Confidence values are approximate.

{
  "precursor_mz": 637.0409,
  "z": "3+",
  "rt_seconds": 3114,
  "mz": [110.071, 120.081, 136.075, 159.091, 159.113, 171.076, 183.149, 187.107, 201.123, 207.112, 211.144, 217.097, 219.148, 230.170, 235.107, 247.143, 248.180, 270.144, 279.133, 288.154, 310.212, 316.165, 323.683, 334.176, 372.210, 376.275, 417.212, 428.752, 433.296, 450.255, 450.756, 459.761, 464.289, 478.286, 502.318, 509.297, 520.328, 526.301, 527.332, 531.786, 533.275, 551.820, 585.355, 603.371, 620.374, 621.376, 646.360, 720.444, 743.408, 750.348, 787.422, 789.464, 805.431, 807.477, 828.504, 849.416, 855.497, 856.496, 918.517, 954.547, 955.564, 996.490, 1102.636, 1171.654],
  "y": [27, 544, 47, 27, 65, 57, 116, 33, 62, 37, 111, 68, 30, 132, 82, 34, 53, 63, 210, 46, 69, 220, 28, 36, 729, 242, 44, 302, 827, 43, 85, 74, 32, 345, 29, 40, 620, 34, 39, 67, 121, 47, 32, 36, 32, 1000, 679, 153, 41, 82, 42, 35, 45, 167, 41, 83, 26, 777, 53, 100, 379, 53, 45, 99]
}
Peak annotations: 120.081 immonium F; 159.113 internal-SV-CO; 183.149 internal-LP-CO; 187.107 internal-SV; 201.123 internal-VT; 207.112 internal-FS-CO; 211.144 internal-LP; 217.097 internal-FS-H2O; 219.148 internal-VF-CO; 230.170 tag ion; 235.107 internal-FS; 247.143 internal-VF; 270.144 internal-SVT-H2O; 288.154 internal-SVT; 310.212 internal-PLV; 316.165 internal-VFS-H2O; 334.176 internal-VFS; 376.275 y1; 433.296 y2; 502.318 y3-H2O; 520.328 y3; 533.275 b3; 603.371 y4-H2O; 621.376 y4; 646.360 b4; 720.444 y5; 743.408 b5; 789.464 y6-H2O; 807.477 y6; 828.504 a6; 856.496 b6; 954.547 y7; 955.564 b7; 1102.636 b8; 1171.654 b9-H2O
Call: [+229.1629]-SSELPLVFSVTSGK[+229.1629] (secure)
Modifications: a TMT 6/10/11-plex tag on the N-terminus and a TMT 6/10/11-plex tag on K14
Mass error: +1.8 ppm
Explained intensity: 72%
Cleavages seen: 11 of 13
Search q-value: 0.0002

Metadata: Taxon: Oceanidesulfovibrio marinus. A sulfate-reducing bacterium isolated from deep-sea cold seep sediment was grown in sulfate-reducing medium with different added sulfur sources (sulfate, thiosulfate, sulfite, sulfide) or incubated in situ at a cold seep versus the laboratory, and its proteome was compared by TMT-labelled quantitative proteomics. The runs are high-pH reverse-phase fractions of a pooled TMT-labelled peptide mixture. Sample details: run type: fraction series; strain: CS1; material: cells. The digest was prepared with trypsin. Fragmentation: HCD; instrument: Q Exactive Plus.